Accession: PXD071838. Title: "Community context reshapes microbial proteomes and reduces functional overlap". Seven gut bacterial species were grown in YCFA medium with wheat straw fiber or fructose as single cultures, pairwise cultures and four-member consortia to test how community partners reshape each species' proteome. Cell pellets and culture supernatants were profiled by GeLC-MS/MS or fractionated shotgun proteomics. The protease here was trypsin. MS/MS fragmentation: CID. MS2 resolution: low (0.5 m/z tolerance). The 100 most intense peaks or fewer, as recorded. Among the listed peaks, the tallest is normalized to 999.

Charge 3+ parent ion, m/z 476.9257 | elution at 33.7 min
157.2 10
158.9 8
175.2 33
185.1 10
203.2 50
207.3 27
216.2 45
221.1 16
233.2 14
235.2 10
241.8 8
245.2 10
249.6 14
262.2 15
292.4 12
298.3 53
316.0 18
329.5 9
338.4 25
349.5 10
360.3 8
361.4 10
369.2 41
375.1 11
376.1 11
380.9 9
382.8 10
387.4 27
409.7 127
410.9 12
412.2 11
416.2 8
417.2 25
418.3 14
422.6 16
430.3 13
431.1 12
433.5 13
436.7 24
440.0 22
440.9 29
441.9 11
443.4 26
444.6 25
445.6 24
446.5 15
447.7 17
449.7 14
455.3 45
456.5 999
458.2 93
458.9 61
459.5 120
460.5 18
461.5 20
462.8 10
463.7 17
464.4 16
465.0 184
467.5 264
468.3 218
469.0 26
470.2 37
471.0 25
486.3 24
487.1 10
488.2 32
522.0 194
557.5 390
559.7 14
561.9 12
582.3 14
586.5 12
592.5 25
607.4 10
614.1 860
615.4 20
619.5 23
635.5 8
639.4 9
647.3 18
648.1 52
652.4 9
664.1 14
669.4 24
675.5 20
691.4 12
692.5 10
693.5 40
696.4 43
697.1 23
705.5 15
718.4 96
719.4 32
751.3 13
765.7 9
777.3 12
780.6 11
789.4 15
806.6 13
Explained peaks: y6 = 696.4; y8^2+ +QM[Oxidation] = 486.3; y9^2+ +A = 522.0; y10^2+ +A = 557.5; y11^2+ +L = 614.1; y11^3+ = 409.7; b2 +TT = 203.2; b4 +LA = 387.4; b5 +A = 458.2; b3-H2O = 298.3; b4-H2O = 369.2
Proposed sequence: TTLAAQM[Oxidation]IHAISR
Match confidence: 0.99
Mods: oxidation on M7
Formula: C60H105N19O19S
Explained intensity: 36%
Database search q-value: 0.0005
Protein: Phenylalanine--tRNA ligase beta subunit (pheT, A0A1M5ZK44)
Protein's organism: Butyrivibrio fibrisolvens
Measured neutral mass: 1427.755 Da
Residues the ladder does not order: Q6-M7, I8-R13